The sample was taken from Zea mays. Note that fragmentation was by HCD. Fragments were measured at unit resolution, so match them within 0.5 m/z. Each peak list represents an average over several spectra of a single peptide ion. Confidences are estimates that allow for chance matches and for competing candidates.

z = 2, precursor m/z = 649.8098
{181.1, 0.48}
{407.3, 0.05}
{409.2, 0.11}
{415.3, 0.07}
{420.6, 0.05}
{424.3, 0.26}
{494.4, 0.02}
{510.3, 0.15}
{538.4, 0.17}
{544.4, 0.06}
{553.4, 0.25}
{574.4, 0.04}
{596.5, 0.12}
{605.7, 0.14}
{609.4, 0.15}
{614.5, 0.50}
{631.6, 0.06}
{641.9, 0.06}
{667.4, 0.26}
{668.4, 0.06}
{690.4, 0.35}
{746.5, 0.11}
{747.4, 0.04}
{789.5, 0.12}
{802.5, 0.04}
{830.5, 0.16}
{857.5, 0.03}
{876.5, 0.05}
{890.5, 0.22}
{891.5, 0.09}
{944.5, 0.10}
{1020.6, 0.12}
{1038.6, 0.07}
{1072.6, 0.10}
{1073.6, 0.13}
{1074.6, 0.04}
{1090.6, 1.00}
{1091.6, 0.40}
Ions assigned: [(424.3, "y3 +YNK"), (553.4, "y4 +Q(+0.98)"), (690.4, "y5 +H"), (789.5, "y6 +V"), (890.5, "y7 +T"), (1090.6, "y9 +AE"), (614.5, "y10^2 +H"), (409.2, "b4"), (510.3, "b5 +T"), (609.4, "b6 +V"), (746.5, "b7 +H"), (1038.6, "b9 +Q(+0.98)Y"), (407.3, "y3-NH3"), (1072.6, "y9-H2O"), (1073.6, "y9-NH3"), (857.5, "b8-H2O"), (1020.6, "b9-H2O"), (181.1, "a2"), (747.4, "b7 13C"), (891.5, "y7 13C"), (1074.6, "y9-NH3 13C"), (1091.6, "y9 13C")]
Leading candidate: AHAETVHQ(+0.98)YNK
Match probability: 95%
Chemical formula: C56H83N17O19; Calculated mass: 1297.6051 Da; Intensity explained: 77%; Backbone bonds with an ion: 8 of 10; Order not shown by the fragments: A3-E4, N10-K11